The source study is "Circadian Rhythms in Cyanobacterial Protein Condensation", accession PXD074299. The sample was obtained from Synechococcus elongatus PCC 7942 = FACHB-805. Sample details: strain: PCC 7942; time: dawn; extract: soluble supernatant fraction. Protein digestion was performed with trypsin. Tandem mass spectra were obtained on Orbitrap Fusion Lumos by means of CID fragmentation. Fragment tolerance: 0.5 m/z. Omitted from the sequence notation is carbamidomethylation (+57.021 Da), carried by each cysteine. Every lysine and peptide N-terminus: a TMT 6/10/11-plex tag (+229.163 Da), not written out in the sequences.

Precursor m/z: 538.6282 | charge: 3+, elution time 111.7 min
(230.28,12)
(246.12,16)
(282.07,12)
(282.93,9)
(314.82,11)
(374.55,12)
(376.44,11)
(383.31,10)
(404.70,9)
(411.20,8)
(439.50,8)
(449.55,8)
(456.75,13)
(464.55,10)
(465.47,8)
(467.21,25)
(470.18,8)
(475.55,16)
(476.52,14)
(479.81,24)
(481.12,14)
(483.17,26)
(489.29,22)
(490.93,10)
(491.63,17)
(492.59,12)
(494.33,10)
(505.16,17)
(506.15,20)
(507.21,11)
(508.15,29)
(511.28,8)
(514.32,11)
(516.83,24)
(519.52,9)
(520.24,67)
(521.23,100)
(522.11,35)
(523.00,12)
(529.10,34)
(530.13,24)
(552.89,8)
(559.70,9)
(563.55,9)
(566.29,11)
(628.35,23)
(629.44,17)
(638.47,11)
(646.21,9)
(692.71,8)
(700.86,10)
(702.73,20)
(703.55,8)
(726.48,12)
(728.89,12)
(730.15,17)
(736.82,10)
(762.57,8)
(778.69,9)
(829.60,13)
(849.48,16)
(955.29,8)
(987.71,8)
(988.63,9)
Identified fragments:
y1	376.44
y2	491.63
y4++	383.31
y6++	521.23
b5	849.48
y3 or y8++	628.35
Match: ETLEFHHDK (confidence 99%)
Mods: only the fixed ones | Calculated monoisotopic mass: 1612.8615 Da | Precursor mass error: +0.8 ppm | Matched intensity: 17% | Cleavages seen: 4 of 8 | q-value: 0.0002 | Residues whose order the peaks leave open: E1-L3, E4-F5